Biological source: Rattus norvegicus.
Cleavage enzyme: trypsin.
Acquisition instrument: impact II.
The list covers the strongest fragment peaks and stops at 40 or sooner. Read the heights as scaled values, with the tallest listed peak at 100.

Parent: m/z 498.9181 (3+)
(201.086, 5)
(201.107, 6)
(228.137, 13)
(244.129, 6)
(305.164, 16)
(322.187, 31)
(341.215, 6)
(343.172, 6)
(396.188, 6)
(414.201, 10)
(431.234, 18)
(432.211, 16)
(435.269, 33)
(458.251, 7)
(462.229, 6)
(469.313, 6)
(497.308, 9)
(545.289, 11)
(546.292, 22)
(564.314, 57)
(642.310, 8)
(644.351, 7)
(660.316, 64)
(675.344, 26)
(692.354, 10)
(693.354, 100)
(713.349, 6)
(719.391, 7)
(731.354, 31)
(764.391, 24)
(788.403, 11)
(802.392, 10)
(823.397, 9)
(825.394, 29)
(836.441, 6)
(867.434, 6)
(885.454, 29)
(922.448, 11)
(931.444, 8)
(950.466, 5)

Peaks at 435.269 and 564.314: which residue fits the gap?
Observed difference: 129.045. Matching residue: glutamate (E). Residue mass: 129.043.

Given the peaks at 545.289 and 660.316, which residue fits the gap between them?
Spacing 115.027 -> aspartate (D), residue mass 115.027.

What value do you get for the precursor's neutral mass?
The expression (m/z − 1.00728) × 3 evaluates to 1493.732 Da.

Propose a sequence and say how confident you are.
KDSTLDAAEEIFR
How sure: firm, 99%

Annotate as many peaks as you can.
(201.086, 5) internal-AE
(201.107, 6) n/a
(228.137, 13) n/a
(244.129, 6) b2
(305.164, 16) y2-NH3
(322.187, 31) y2
(341.215, 6) n/a
(343.172, 6) n/a
(396.188, 6) n/a
(414.201, 10) b4-H2O
(431.234, 18) n/a
(432.211, 16) b4
(435.269, 33) y3
(458.251, 7) n/a
(462.229, 6) n/a
(469.313, 6) n/a
(497.308, 9) n/a
(545.289, 11) b5
(546.292, 22) n/a
(564.314, 57) y4
(642.310, 8) b6-H2O
(644.351, 7) n/a
(660.316, 64) b6
(675.344, 26) y5-H2O
(692.354, 10) n/a
(693.354, 100) y5
(713.349, 6) b7-H2O
(719.391, 7) n/a
(731.354, 31) b7
(764.391, 24) y6
(788.403, 11) n/a
(802.392, 10) b8
(823.397, 9) n/a
(825.394, 29) n/a
(836.441, 6) n/a
(867.434, 6) n/a
(885.454, 29) n/a
(922.448, 11) n/a
(931.444, 8) b9
(950.466, 5) y8

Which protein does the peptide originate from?
Kynurenine--oxoglutarate transaminase 3 (Kyat3, Q58FK9), residues 435 to 447 (not unique: other genes encoding it, 1).